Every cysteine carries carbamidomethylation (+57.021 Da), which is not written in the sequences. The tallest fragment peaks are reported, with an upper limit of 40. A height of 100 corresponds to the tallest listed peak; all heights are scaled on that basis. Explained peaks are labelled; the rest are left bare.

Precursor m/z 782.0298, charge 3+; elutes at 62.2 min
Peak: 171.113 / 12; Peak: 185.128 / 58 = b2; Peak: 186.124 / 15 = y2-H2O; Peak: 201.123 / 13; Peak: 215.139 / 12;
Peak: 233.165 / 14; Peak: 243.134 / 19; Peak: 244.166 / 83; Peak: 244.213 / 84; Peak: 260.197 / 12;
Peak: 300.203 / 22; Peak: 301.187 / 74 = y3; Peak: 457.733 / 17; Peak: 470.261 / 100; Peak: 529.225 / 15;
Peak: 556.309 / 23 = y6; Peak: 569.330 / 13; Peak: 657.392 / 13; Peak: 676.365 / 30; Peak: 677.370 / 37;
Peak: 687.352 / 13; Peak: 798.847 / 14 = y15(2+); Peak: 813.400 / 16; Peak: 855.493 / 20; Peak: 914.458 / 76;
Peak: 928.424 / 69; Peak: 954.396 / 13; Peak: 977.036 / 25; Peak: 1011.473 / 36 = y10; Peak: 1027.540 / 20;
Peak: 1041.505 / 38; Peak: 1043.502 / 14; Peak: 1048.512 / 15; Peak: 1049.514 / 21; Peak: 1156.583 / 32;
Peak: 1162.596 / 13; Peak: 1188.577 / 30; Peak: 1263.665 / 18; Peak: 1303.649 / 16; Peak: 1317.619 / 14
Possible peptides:
- ALESTFVADFHDPNDEPSAPGK: 0.60

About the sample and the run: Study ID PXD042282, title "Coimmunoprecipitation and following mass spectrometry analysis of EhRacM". Taxon: Entamoeba histolytica HM-1:IMSS. Digested with trypsin. The instrument was Orbitrap Fusion Lumos.